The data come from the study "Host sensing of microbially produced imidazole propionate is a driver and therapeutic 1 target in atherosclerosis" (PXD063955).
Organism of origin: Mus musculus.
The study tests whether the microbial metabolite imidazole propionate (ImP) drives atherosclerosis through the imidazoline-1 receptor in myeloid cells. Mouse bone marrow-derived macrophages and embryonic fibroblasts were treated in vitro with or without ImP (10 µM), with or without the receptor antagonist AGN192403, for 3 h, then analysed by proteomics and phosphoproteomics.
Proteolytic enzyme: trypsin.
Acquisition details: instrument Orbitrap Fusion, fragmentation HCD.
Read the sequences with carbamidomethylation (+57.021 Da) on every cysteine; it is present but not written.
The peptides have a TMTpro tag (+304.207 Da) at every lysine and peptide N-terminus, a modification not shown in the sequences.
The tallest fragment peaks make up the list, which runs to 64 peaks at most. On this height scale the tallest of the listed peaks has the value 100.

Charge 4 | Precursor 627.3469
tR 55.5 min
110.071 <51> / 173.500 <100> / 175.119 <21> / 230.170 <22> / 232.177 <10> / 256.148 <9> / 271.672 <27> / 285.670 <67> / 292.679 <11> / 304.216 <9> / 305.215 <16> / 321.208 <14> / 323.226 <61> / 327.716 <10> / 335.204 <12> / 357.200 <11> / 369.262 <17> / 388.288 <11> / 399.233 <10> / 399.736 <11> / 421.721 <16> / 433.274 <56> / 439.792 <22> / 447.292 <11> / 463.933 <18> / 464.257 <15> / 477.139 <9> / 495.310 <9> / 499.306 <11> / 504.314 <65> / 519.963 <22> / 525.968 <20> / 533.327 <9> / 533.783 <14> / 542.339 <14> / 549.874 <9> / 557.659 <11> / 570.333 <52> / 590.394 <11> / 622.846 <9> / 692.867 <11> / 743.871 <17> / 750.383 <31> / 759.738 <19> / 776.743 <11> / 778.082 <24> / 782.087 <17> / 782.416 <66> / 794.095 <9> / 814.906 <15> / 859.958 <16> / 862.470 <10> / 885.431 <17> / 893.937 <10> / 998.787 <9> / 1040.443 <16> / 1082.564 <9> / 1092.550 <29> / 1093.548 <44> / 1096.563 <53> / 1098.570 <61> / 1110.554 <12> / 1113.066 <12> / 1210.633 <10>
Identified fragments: y1 +R 175.119 | y2++ +K 304.216 | y5++ +SAL 439.792 | y6++ +E 504.314 | y12++ 885.431 | b1++ +K 369.262 | b3++ +ME 499.306 | b6++ +EEE 692.867 | b7++ +D 750.383 | b8++ +E 814.906 | b10++ +SA 893.937 | b12+++ +LK 778.082 | y2-NH3 590.394 | y6-H2O++ 495.310 | precursor-H2O++++ 622.846 | cleaved tag 305.215
Sequences that fit:
- KMEEEEDESALKR | 99%
Modified residues: only the fixed ones | Calculated mass: 2505.3566 Da | Mass error: +0.7 ppm | Protein match: DNA replication licensing factor MCM6 (Mcm6, P97311) | Organism: Mus musculus | Measured neutral mass: 2505.358 Da